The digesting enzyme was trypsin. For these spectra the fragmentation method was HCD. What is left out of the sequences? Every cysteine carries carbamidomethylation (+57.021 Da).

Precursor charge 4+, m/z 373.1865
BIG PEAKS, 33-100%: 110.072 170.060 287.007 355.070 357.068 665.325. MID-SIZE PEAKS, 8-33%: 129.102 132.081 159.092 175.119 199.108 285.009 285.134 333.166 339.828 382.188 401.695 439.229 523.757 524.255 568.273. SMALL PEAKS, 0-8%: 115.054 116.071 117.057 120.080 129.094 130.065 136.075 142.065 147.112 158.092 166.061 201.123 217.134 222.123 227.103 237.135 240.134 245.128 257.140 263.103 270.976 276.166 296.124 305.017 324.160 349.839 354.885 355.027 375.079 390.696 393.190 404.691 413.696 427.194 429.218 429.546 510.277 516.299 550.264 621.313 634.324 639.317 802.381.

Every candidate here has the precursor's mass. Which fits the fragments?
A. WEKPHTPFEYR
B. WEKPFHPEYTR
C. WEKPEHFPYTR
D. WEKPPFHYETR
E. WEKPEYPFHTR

Option B, WEKPFHPEYTR. Matched b and y fragment ions: 2 for A, 9 for B, 4 for C, 4 for D and 3 for E.

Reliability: 99%
Ions assigned: 665.325: y5, 110.072: Imm-H, 439.229: y3, 568.273: y4, 333.166: y5^2, 175.119: y1, 159.092: Imm-W, 524.255: b4-17, 382.188: PFH internal, 401.695: y6^2, 523.757: y8^2, 136.075: Imm-Y, 276.166: y2, 550.264: y4-18, 324.160: y5-18^2, 427.194: b3-17, 802.381: y6, 120.080: Imm-F, 404.691: b6-17^2, 158.092: y1-17